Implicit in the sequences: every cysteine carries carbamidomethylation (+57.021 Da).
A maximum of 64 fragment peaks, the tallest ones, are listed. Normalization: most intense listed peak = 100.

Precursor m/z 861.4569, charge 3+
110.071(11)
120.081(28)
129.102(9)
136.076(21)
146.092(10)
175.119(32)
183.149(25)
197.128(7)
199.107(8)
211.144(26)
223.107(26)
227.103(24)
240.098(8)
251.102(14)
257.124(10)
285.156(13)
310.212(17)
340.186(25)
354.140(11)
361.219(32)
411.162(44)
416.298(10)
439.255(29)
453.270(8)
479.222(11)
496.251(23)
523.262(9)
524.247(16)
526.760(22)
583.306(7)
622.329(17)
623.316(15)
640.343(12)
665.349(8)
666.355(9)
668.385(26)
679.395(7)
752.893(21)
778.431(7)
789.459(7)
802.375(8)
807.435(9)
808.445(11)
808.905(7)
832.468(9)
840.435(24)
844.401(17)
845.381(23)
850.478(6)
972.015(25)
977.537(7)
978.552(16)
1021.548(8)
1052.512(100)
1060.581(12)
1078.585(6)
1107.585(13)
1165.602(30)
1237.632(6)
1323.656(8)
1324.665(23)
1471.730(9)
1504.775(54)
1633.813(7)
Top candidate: QQNGIVPIVEPEILPDGDHDLKR (99%)
Chemical formula: C113H184N32O37
Precursor mass error: -0.4 ppm
Matched intensity: 68%
Bond coverage: 12 of 22
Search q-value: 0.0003
Residues the ladder does not order: N3-I5, P7-I8, P11-I13, P15-D16, G17-D18, H19-D20, L21-K22
Marked peaks:
imm H	110.071
y1	175.119
internal-PI-CO	183.149
internal-VP	197.128
internal-EP-CO	199.107
internal-PI	211.144
internal-EP	227.103
b2-NH3	240.098
b2	257.124
internal-NGI	285.156
internal-IVP	310.212
internal-PEI	340.186
b3-NH3	354.140
b4-NH3	411.162
y3	416.298
internal-PIVE	439.255
internal-PEIL	453.270
b5-H2O	523.262
b5-NH3	524.247
y9²⁺	526.760
y10²⁺	583.306
b6-H2O	622.329
b6-NH3	623.316
b6	640.343
internal-PIVEPE	665.349
y5	668.385
y13²⁺	752.893
y14-NH3²⁺	808.905
b8-H2O	832.468
y7	840.435
b8	850.478
y17²⁺	972.015
y18²⁺	1021.548
y9	1052.512
b10-H2O	1060.581
b10	1078.585
y10	1165.602
y13	1504.775
y14	1633.813

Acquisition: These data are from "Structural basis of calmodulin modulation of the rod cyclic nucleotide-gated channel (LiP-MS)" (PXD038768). Sample: Bos taurus. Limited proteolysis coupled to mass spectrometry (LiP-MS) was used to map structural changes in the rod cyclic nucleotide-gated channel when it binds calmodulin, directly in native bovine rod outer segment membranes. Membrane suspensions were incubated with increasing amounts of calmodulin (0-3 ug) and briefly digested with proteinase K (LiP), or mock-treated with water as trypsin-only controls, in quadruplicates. Experimental condition: material: rod outer segment membranes. Proteolysis was carried out with trypsin. The fragmentation method was HCD, and the measurements were made on Orbitrap Exploris 480.